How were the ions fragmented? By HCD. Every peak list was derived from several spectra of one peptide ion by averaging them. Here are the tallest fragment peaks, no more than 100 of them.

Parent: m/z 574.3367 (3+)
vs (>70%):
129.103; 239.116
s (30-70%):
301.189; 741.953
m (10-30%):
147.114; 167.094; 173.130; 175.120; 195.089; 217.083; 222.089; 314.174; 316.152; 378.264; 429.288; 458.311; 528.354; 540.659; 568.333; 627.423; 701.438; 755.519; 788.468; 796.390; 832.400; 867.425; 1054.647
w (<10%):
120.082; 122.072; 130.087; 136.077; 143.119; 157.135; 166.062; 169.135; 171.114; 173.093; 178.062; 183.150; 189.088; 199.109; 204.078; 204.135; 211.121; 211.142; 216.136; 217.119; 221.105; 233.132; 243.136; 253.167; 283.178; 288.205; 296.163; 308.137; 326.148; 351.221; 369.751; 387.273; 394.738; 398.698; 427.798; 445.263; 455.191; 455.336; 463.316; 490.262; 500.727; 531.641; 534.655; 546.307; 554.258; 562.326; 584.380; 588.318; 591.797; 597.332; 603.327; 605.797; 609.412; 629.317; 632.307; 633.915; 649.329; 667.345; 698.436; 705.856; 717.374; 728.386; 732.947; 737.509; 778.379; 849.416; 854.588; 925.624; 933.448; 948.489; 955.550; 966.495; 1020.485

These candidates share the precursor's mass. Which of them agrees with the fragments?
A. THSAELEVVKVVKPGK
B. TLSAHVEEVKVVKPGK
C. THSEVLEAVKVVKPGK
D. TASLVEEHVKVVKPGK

(C)

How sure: near certain
Matched peaks: 147.114 [y1] | 204.135 [y2] | 301.189 [y3] | 429.288 [y4] | 528.354 [y5] | 627.423 [y6] | 755.519 [y7] | 378.264 [y7(2+)] | 854.588 [y8] | 427.798 [y8(2+)] | 925.624 [y9] | 463.316 [y9(2+)] | 584.380 [y11(2+)] | 633.915 [y12(2+)] | 698.436 [y13(2+)] | 741.953 [y14(2+)] | 540.659 [y15(3+)] | 239.116 [b2] | 326.148 [b3] | 455.191 [b4] | 554.258 [b5] | 667.345 [b6] | 796.390 [b7] | 398.698 [b7(2+)] | 867.425 [b8] | 966.495 [b9] | 597.332 [b11(2+)] | 129.103 [y1-H2O] | 130.087 [y1-NH3] | 283.178 [y3-H2O] | 369.751 [y7-NH3(2+)] | 732.947 [y14-H2O(2+)] | 221.105 [b2-H2O] | 308.137 [b3-H2O] | 649.329 [b6-H2O] | 778.379 [b7-H2O] | 849.416 [b8-H2O] | 948.489 [b9-H2O] | 211.121 [a2] | 568.333 [prec-H2O(3+)] | 143.119 [int(AV-CO)] | 171.114 [int(AV)] | 189.088 [int(SE-CO)] | 217.083 [int(SE)] | 243.136 [int(LE)] | 296.163 [int(LEA-H2O)] | 314.174 [int(LEA)] | 316.152 [int(SEV)] | 455.336 [int(KVVK)]